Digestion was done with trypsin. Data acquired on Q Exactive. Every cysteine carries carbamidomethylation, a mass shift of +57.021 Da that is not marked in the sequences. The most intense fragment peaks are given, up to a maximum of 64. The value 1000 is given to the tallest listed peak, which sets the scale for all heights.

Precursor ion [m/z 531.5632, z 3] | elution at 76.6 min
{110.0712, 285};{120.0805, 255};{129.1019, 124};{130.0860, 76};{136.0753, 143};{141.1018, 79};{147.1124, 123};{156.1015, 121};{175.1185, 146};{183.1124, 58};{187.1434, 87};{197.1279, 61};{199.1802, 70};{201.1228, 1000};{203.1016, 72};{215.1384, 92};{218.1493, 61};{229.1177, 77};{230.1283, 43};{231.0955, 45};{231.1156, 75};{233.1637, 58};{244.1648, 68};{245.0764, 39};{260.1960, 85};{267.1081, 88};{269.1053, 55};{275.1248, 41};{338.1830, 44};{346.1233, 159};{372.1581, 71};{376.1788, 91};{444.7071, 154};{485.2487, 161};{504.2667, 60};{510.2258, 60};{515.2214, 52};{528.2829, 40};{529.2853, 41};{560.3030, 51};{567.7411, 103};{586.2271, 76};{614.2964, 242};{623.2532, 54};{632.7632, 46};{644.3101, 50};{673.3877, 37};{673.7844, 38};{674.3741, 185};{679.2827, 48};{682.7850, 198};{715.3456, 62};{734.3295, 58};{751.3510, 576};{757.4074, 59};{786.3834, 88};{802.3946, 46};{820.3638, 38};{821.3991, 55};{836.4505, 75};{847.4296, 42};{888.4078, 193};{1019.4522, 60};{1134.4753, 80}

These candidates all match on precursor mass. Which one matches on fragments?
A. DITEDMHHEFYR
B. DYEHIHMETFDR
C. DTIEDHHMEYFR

A
b and y ions matched: 14 for A, 1 for B and 7 for C.

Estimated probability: 99%
Peak assignments: 110.0712 imm. H | 120.0805 imm. F | 136.0753 imm. Y | 175.1185 y1 | 187.1434 internal IT-CO | 197.1279 internal IT-H2O | 201.1228 a2 | 203.1016 internal TE-CO | 215.1384 internal IT | 229.1177 b2 | 231.0955 internal TE | 245.0764 internal ED | 267.1081 internal HE | 269.1053 internal MH | 275.1248 internal HH | 338.1830 y2 | 346.1233 internal TED | 376.1788 y5++ | 444.7071 y6++ | 485.2487 y3 | 510.2258 y7++ | 567.7411 y8++ | 614.2964 y4 | 623.2532 y9-H2O++ | 673.7844 y10-H2O++ | 682.7850 y10++ | 734.3295 y5-NH3 | 751.3510 y5 | 888.4078 y6 | 1019.4522 y7 | 1134.4753 y8